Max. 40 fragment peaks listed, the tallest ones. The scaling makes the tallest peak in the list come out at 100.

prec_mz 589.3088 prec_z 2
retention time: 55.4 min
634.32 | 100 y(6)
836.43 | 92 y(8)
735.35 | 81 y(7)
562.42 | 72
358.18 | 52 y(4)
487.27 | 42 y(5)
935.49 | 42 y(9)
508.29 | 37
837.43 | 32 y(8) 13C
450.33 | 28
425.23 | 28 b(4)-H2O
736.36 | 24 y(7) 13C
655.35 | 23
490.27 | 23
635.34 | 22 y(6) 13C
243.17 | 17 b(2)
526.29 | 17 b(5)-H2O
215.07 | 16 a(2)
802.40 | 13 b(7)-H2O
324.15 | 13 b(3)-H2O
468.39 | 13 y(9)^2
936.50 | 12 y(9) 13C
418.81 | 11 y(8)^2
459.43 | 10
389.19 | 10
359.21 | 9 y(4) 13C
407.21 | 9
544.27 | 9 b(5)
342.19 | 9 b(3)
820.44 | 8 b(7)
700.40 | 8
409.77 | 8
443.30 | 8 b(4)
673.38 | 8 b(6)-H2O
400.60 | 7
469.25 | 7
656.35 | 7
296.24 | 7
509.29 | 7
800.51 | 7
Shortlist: {"EIVTTFEPGGK": "99%"}
Mods: none
Error: +0.3 ppm
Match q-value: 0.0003
Protein: Thymidylate kinase (tmk, Q601T1)
Precursor neutral mass: 1176.603 Da

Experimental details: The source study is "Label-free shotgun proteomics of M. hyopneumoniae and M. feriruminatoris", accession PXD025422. The study's record names Mesomycoplasma hyopneumoniae 232 and Mycoplasma feriruminatoris. The protein sample was treated with trypsin for digestion. Instrument = LTQ Orbitrap Velos; fragmentation = CID. The fragment scans are low resolution (about ±0.5 m/z).